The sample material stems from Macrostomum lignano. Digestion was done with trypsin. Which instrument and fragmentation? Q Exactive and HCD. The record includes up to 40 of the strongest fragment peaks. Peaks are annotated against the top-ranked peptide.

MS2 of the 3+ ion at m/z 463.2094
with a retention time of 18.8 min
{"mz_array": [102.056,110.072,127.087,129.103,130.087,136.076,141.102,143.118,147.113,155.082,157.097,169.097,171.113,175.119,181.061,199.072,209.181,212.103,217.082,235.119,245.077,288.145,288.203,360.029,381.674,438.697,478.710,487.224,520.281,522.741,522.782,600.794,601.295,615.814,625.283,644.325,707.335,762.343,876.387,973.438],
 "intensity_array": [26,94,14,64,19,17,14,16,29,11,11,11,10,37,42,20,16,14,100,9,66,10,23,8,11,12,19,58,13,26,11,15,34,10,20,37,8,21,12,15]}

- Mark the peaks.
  {"immonium E": 102.056, "immonium H": 110.072, "y1-18": 129.103, "y1-17": 130.087, "immonium Y": 136.076, "internal-AP-28": 141.102, "internal-VA-28": 143.118, "y1": 147.113, "internal-AP": 169.097, "internal-VA": 171.113, "internal-PN": 212.103, "a2": 217.082, "b2": 245.077, "y6^2": 381.674, "y7^2": 438.697, "y8-17^2": 478.710, "y8^2": 487.224, "y9^2": 522.741, "y5": 625.283, "y6": 762.343, "y7": 876.387, "y8": 973.438}

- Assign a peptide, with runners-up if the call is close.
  {"DEVAPNHGEYEK": "near certain"}

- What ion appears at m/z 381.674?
  The identity of the m/z 381.674 peak is y6^2: the last 6 residues (HGEYEK), charge 2+.

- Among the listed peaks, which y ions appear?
  y1, y5, y6, y7, y8 and y9.

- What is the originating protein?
  Long-chain-acyl-CoA dehydrogenase (BOX15_Mlig034176g1, A0A267GJH7), residues 61 to 72 (other genes whose proteins hold it: 1).